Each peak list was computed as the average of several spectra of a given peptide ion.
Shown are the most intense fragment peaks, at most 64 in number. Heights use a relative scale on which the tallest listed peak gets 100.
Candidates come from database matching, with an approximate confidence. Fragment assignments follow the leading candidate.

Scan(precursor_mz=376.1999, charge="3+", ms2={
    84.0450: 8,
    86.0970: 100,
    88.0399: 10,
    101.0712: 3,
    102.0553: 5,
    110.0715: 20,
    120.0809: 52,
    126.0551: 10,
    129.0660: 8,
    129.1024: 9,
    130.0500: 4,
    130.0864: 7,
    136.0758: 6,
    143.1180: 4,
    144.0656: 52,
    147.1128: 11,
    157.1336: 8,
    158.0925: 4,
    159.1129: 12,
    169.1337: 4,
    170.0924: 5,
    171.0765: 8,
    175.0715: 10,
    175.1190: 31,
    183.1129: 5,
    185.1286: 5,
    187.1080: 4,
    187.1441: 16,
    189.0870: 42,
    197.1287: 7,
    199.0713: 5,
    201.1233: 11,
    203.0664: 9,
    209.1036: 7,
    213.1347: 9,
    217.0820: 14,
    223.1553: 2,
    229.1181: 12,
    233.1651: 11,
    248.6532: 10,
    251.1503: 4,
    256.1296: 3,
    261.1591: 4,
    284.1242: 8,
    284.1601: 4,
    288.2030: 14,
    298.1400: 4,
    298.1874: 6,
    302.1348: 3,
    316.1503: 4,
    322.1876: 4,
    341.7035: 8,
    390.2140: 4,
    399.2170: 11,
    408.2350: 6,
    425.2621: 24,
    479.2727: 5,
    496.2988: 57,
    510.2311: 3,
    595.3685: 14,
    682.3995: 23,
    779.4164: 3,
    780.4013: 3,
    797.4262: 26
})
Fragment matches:
* 175.1190 = y1 +R
* 288.2030 = y2 +L
* 425.2621 = y3 +H
* 213.1347 = y3^2
* 496.2988 = y4 +A
* 248.6532 = y4^2
* 595.3685 = y5 +V
* 298.1874 = y5^2
* 682.3995 = y6 +S
* 341.7035 = y6^2
* 797.4262 = y7 +D
* 399.2170 = y7^2
* 217.0820 = b2 +DT
* 158.0925 = y1-NH3
* 408.2350 = y3-NH3
* 479.2727 = y4-NH3
* 779.4164 = y7-H2O
* 780.4013 = y7-NH3
* 390.2140 = y7-H2O^2
* 199.0713 = b2-H2O
* 88.0399 = a1
* 189.0870 = a2
* 159.1129 = internal-SV-CO
* 175.0715 = internal-DS-CO
* 187.1080 = internal-SV
* 201.1233 = internal-ID-CO
* 203.0664 = internal-DS
* 209.1036 = internal-AH
* 223.1553 = internal-HL-CO
* 229.1181 = internal-ID
* 251.1503 = internal-HL
* 284.1242 = internal-DSV-H2O
* 298.1400 = internal-IDS-H2O
* 302.1348 = internal-DSV
* 316.1503 = internal-IDS
* 322.1876 = internal-AHL
* 86.0970 = imm. L/I
* 110.0715 = imm. H
Candidate peptides: {"DTIDSVAHLR": 0.99}
Modified residues: none; Theoretical neutral mass: 1125.5778 Da; Share of listed intensity explained: 68%; Cleavages seen: 8 of 9; Organism: Escherichia coli; Order not fixed by the main ion series: D1-T2

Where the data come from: Source organism: Escherichia coli. Fragmentation used: HCD.